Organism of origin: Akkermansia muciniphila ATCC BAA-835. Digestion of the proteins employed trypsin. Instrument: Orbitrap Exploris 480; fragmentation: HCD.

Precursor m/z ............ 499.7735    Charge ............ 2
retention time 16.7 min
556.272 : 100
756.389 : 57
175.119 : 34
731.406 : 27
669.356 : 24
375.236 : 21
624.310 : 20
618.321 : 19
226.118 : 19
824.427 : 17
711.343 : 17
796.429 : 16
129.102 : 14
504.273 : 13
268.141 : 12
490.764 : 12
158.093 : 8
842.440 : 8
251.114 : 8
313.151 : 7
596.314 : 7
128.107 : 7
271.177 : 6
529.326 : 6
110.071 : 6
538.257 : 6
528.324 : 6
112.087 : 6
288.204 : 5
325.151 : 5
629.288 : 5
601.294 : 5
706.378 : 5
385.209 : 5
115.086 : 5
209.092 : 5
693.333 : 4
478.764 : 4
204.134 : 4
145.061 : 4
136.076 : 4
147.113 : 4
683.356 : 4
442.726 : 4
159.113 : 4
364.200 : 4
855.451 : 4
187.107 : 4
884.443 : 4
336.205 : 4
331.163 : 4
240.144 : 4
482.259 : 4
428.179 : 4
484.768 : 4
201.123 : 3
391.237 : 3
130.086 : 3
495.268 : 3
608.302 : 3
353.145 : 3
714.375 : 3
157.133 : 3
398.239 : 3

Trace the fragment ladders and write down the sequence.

With m/z 499.7735 and charge 2+, the precursor has a neutral mass of 997.532 Da.

The y series goes from the C-terminus, and its starting value is water plus a proton (19.018):
y1 175.119: +156.101 = R
y2 288.204: +113.085 = L/I
y3 375.236: +87.032 = S
y4 504.273: +129.037 = E
y5 618.321: +114.048 = N
y6 731.406: +113.085 = L/I
Remainder from the last y ion to MH+: 267.13 = a gap, left open

The b ions, taken from the N-terminus, build up from a proton (1.007):
b? 268.141: +267.134 = a gap, left open
b? 495.268: +227.127 = possibly A + R, or L/I + N, or Q + V (order not shown)
b? 624.310: +129.042 = E
b? 711.343: +87.033 = S
b? 824.427: +113.084 = L/I
Gap from the last b ion to MH+ - H2O: 156.10 = R

Result: [gap 267.134]LNESLR, incomplete where a mass is shown. L = Leu or Ile.

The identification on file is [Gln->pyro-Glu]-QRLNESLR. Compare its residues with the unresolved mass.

267.134 Da is [Gln->pyro-Glu]-QR, whose residues add up to 267.133.
Calculated mass 997.530 Da; observed 997.532 Da.

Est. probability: 0.99
Fragment assignments:
- 112.087: Imm-R-NH3
- 158.093: y1-NH3
- 175.119: y1
- 240.144: a2
- 251.114: b2-NH3
- 268.141: b2
- 271.177: y2-NH3
- 288.204: y2
- 364.200: b3-NH3
- 375.236: y3
- 490.764: parent-H2O(2+)
- 495.268: b4
- 504.273: y4
- 596.314: a5
- 601.294: y5-NH3
- 618.321: y5
- 624.310: b5
- 693.333: b6-H2O
- 711.343: b6
- 714.375: y6-NH3
- 731.406: y6
- 796.429: a7
- 824.427: b7